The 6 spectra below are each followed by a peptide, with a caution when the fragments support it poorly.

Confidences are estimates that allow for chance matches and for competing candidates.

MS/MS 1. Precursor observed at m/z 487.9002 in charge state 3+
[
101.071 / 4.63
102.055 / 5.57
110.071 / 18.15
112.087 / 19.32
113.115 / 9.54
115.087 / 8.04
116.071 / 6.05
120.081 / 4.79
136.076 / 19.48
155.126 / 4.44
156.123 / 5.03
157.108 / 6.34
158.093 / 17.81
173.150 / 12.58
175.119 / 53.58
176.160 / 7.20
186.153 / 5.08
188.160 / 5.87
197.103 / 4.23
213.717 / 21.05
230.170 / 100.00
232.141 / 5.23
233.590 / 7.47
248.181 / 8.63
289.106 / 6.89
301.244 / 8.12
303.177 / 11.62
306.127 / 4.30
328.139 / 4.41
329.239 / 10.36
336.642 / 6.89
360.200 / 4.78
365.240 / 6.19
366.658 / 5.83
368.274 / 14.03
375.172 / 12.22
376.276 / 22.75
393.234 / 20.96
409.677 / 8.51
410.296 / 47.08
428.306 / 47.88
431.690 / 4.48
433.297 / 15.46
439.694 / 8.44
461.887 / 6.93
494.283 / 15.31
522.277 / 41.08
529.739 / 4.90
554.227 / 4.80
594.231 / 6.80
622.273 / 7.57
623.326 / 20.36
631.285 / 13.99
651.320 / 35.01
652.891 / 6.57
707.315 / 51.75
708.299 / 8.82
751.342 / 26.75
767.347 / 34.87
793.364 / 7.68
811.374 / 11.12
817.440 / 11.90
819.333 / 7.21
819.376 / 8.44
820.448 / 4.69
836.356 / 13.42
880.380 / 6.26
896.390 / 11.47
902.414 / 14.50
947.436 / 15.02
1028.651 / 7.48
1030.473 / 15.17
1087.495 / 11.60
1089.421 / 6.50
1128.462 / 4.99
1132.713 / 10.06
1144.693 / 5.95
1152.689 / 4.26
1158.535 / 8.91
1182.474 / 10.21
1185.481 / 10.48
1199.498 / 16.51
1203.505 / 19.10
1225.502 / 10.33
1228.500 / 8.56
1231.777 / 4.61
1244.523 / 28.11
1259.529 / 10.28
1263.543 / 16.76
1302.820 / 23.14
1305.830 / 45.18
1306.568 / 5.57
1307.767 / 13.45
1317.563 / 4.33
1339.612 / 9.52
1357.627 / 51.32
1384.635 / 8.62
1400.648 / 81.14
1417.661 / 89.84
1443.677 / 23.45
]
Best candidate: (tmt)-YTEDYEQQR selected as M+1
ID confidence: 60%
Other candidates: anything else 40%
Peak labels: 175.119 = y1, 303.177 = y2, 393.234 = b1, 494.283 = b2, 623.326 = b3, 157.108 = y1-H2O, 158.093 = y1-NH3, 365.240 = a1, 101.071 = imm(Q), 102.055 = imm(E), 112.087 = imm(R-NH3), 136.076 = imm(Y), 230.170 = whole tag

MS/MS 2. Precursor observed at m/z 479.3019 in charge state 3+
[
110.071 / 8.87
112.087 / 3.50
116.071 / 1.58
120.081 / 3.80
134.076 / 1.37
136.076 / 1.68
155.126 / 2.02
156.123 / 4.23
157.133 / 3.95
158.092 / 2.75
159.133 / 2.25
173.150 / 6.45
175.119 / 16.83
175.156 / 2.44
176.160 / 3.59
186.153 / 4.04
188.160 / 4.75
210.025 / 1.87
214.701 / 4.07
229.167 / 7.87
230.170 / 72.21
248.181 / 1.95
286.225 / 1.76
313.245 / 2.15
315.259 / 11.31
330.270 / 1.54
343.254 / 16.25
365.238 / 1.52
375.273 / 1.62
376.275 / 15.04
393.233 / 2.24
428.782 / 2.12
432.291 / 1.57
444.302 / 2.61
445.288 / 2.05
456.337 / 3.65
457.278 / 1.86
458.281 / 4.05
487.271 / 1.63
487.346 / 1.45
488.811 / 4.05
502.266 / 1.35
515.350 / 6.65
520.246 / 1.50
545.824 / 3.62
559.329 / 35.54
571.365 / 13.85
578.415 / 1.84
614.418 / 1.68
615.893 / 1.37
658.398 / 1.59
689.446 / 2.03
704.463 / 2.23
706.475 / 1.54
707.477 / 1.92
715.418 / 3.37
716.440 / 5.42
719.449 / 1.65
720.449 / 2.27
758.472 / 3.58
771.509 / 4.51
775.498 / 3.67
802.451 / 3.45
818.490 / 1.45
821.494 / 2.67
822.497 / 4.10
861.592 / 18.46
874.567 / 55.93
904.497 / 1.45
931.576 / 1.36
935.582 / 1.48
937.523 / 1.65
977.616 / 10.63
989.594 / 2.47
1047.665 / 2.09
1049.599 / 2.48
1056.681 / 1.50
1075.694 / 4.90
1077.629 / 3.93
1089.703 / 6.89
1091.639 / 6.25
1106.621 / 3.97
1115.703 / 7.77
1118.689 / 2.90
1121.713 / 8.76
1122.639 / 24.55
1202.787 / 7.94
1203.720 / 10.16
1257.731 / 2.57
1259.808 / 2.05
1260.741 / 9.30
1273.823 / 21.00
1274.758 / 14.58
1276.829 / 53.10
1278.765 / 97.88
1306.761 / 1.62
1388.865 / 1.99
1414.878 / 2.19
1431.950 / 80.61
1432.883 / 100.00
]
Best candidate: (tmt)-LTDVGSVK(tmt)R selected as M+3
ID confidence: 90%
Theoretical neutral mass: 1431.8815 Da
Protein's organism: Homo sapiens
Peak labels: 175.119 = y1, 775.498 = y5, 874.567 = y6, 989.594 = y7, 545.824 = y8(2+), 343.254 = b1, 444.302 = b2, 559.329 = b3, 658.398 = b4, 715.418 = b5, 802.451 = b6, 158.092 = y1-NH3, 515.350 = y2-NH3, 614.418 = y3-NH3, 758.472 = y5-NH3, 428.782 = y6-H2O(2+), 315.259 = a1, 1432.883 = parent, 112.087 = imm(R-NH3), 230.170 = whole tag

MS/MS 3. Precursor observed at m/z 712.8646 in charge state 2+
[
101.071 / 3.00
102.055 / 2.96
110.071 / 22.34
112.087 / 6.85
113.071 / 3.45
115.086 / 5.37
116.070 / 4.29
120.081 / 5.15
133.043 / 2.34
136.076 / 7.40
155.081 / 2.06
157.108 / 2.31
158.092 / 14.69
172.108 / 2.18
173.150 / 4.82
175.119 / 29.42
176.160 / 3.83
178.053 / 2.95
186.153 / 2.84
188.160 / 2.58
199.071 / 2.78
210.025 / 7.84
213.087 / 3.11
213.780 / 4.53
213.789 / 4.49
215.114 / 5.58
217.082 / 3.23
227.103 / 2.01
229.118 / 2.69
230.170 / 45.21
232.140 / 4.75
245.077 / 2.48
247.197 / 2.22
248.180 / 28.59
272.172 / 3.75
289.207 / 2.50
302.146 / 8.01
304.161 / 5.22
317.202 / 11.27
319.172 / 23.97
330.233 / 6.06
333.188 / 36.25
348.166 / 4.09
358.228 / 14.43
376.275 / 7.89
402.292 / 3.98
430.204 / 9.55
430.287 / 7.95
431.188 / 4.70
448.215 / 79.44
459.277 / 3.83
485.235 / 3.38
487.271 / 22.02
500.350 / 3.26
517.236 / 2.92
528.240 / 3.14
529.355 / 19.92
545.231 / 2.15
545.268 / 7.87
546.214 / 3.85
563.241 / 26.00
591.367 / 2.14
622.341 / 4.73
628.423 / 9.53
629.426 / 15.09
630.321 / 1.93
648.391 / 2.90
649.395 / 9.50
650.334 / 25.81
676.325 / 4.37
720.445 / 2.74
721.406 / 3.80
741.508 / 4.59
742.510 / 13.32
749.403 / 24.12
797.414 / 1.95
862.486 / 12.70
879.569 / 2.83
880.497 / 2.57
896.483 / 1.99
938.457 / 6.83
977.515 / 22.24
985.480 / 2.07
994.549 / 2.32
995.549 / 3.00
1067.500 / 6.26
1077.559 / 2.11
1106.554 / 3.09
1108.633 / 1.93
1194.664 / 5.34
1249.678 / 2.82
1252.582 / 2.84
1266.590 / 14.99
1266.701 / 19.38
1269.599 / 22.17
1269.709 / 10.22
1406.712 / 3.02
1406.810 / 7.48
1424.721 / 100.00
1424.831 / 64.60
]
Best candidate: (tmt)-QEYVLN(deam)ESGR
ID confidence: 99%
Theoretical neutral mass: 1423.7146 Da
Precursor mass error: +0.0 ppm
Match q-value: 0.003
Protein's organism: Homo sapiens
Peak labels: 175.119 = y1, 232.140 = y2, 319.172 = y3, 448.215 = y4, 563.241 = y5, 676.325 = y6, 938.457 = y8, 1067.500 = y9, 358.228 = b1, 487.271 = b2, 650.334 = b3, 749.403 = b4, 862.486 = b5, 977.515 = b6, 1106.554 = b7, 157.108 = y1-H2O, 158.092 = y1-NH3, 215.114 = y2-NH3, 302.146 = y3-NH3, 430.204 = y4-H2O, 431.188 = y4-NH3, 545.231 = y5-H2O, 546.214 = y5-NH3, 330.233 = a1, 459.277 = a2, 622.341 = a3, 721.406 = a4, 1424.721 = parent, 101.071 = imm(Q), 102.055 = imm(E), 112.087 = imm(R-NH3), 136.076 = imm(Y), 230.170 = whole tag

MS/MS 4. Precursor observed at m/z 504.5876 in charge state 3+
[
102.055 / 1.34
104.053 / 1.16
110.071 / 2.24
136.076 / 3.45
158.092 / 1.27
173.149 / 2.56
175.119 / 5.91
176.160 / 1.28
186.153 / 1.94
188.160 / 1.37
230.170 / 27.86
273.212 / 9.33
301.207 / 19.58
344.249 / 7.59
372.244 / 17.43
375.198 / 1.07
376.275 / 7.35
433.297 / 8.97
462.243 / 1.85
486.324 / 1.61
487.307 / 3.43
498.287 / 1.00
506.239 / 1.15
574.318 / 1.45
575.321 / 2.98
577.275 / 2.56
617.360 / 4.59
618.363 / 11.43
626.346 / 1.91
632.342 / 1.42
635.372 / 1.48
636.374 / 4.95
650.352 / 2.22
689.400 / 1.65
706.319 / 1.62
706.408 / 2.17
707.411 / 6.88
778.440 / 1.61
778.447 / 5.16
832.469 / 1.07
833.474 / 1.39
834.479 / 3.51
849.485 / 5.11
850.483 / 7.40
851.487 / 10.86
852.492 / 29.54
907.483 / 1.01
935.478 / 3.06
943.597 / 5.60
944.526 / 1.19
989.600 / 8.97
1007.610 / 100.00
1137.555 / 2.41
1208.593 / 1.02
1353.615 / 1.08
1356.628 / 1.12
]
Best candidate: (tmt)-REQYEAMAER
ID confidence: 90%
Theoretical neutral mass: 1510.7401 Da
Precursor mass error: +0.6 ppm
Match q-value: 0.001
Protein's organism: Homo sapiens
Termini: one end was not made by the enzyme
Peak labels: 175.119 = y1, 375.198 = y3, 506.239 = y4, 577.275 = y5, 706.319 = y6, 935.478 = b5, 1137.555 = b7, 1208.593 = b8, 158.092 = y1-NH3, 498.287 = b2-NH3, 626.346 = b3-NH3, 907.483 = a5, 102.055 = imm(E), 104.053 = imm(M), 136.076 = imm(Y), 230.170 = whole tag

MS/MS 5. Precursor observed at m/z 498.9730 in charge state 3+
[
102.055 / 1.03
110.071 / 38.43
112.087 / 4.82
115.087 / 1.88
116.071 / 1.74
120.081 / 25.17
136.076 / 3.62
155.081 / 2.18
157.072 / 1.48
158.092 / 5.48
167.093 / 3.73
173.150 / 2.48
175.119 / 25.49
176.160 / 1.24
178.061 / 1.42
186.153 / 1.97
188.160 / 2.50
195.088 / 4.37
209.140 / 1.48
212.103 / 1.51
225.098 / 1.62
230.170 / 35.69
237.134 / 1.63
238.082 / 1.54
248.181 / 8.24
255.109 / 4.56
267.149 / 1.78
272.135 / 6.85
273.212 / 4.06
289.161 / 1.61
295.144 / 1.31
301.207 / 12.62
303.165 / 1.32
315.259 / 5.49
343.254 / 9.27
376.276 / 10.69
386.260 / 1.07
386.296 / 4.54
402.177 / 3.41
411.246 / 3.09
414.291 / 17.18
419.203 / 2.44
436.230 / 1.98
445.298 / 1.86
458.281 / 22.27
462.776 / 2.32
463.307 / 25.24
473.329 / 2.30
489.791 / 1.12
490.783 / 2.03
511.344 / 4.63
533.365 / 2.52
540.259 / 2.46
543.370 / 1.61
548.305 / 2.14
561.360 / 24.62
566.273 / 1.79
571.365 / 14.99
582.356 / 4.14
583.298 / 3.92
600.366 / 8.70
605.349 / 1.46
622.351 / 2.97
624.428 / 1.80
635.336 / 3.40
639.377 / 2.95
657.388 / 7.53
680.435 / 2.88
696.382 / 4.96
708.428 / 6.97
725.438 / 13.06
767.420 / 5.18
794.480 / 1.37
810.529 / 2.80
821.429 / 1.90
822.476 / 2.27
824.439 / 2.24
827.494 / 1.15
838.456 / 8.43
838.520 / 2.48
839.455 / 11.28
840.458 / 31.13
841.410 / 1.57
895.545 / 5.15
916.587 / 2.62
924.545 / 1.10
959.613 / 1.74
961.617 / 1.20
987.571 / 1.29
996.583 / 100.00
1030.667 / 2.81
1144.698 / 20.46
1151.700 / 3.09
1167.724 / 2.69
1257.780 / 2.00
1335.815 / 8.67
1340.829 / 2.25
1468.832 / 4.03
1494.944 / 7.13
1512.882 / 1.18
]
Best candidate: (tmt)-IDLPGLGHSK(tmt)
ID confidence: 99%
Theoretical neutral mass: 1493.8972 Da
Precursor mass error: +0.0 ppm
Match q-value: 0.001
Protein's organism: Homo sapiens
Termini: one end was not made by the enzyme
Peak labels: 376.276 = y1, 463.307 = y2, 600.366 = y3, 657.388 = y4, 827.494 = y6, 924.545 = y7, 462.776 = y7(2+), 343.254 = b1, 458.281 = b2, 571.365 = b3, 725.438 = b5, 838.520 = b6, 895.545 = b7, 445.298 = y2-H2O, 582.356 = y3-H2O, 639.377 = y4-H2O, 315.259 = a1, 543.370 = a3, 810.529 = a6, 110.071 = imm(H), 230.170 = whole tag

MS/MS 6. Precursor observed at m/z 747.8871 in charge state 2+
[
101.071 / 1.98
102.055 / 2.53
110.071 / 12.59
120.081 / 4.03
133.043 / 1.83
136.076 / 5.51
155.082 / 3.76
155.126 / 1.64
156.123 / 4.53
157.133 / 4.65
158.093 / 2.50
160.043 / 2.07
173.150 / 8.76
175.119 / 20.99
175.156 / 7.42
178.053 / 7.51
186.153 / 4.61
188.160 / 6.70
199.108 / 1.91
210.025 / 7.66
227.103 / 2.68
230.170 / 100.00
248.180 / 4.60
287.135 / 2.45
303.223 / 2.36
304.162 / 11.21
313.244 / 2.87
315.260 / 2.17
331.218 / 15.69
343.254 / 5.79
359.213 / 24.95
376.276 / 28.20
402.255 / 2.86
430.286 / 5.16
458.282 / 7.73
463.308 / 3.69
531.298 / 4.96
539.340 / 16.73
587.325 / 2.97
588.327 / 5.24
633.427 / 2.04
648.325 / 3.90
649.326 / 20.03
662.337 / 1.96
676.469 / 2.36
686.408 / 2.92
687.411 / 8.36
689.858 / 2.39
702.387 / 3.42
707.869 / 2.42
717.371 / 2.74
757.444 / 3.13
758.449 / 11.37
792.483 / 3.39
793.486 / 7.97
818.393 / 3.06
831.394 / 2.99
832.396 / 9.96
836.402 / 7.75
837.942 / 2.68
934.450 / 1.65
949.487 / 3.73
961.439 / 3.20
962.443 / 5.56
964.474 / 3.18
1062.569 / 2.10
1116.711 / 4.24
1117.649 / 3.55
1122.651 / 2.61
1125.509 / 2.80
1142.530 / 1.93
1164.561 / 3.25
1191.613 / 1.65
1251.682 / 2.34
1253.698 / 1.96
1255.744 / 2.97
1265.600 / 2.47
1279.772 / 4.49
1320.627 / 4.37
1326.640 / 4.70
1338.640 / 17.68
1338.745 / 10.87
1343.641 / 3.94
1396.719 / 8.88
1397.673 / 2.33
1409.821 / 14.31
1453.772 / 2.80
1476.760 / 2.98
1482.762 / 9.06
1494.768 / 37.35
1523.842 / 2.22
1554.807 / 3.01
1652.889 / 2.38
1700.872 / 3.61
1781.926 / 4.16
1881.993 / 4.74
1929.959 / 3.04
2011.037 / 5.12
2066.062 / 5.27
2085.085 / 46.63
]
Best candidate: (tmt)-TAEMSSILEER
ID confidence: 90%
Theoretical neutral mass: 1493.7598 Da
Precursor mass error: -0.1 ppm
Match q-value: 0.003
Protein's organism: Homo sapiens
Termini: one end was not made by the enzyme
Peak labels: 175.119 = y1, 304.162 = y2, 964.474 = y8, 1164.561 = y10, 331.218 = b1, 402.255 = b2, 531.298 = b3, 662.337 = b4, 836.402 = b6, 949.487 = b7, 1062.569 = b8, 1191.613 = b9, 158.093 = y1-NH3, 287.135 = y2-NH3, 818.393 = b6-H2O, 303.223 = a1, 1494.768 = parent, 102.055 = imm(E), 230.170 = whole tag

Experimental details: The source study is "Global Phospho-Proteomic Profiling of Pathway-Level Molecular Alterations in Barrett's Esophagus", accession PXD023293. Sample organism: Homo sapiens. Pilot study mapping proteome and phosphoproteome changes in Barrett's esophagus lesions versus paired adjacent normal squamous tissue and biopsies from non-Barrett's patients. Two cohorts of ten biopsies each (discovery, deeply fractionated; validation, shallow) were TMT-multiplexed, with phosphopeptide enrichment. The digest was prepared with trypsin. Instrument for these spectra: Q Exactive HF-X. Note that fragments of known charge are reported as if singly charged.